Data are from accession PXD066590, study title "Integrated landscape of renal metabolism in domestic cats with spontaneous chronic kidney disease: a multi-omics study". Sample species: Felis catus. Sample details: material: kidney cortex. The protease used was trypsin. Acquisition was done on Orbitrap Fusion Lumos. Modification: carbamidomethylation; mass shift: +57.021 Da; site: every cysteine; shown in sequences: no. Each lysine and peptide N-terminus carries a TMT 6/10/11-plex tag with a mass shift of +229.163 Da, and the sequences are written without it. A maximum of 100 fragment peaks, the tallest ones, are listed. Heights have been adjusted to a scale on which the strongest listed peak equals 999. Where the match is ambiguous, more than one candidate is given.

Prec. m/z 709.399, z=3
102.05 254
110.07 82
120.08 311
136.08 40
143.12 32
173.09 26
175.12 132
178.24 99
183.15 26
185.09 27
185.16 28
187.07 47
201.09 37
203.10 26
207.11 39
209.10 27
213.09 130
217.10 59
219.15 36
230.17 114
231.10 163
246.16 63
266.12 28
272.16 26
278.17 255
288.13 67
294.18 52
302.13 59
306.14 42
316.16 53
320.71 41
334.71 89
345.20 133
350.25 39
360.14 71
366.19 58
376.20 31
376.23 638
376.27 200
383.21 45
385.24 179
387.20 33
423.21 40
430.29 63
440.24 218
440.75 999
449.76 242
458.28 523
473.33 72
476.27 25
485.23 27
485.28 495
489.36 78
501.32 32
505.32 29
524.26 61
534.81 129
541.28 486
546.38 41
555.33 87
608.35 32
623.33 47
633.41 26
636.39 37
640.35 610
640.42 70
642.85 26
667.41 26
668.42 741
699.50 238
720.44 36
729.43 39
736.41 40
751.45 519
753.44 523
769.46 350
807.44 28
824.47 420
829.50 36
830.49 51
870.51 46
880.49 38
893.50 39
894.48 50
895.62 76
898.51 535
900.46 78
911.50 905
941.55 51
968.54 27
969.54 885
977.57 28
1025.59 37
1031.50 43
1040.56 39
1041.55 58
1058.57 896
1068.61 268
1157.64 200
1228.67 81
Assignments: 175.12 y1+; 246.16 y2+; 383.21 y3+; 440.24 y4+; 541.28 y5+; 640.35 y6+; 753.44 y7+; 824.47 y8+; 911.50 y9+; 1058.57 y10+; 1157.64 y11+; 1228.67 y12+; 345.20 b1+; 458.28 b2+; 555.33 b3+; 668.42 b4+; 769.46 b5+; 898.51 b6+; 969.54 b7+; 1068.61 b8+; 366.19 y3-NH3+; 423.21 y4-NH3+; 524.26 y5-NH3+; 623.33 y6-NH3+; 736.41 y7-NH3+; 807.44 y8-NH3+; 893.50 y9-H2O+; 894.48 y9-NH3+; 1040.56 y10-H2O+; 1041.55 y10-NH3+; 751.45 b5-H2O+; 880.49 b6-H2O+; 430.29 a2+; 640.42 a4+; 870.51 a6+; 941.55 a7+; 173.09 int EA-CO; 201.09 int EA; 203.10 int TE-CO; 209.10 int HA; 213.09 int TE-H2O; 231.10 int TE; 266.12 int GHA; 272.16 int SAL; 288.13 int FSA-H2O; 302.13 int TEA; 306.14 int FSA; 102.05 imm E; 110.07 imm H; 120.08 imm F; 230.17 cleaved tag
Putative peptide: DLPITEAVFSALVTGHAR [confident]
Modifications: only the fixed ones
Backbone bonds with an ion: 17 of 17
Source protein: PROP1-like PPR domain-containing protein (LRPPRC, A0ABI7XU63)
Location: 227-244
Taxon: Felis catus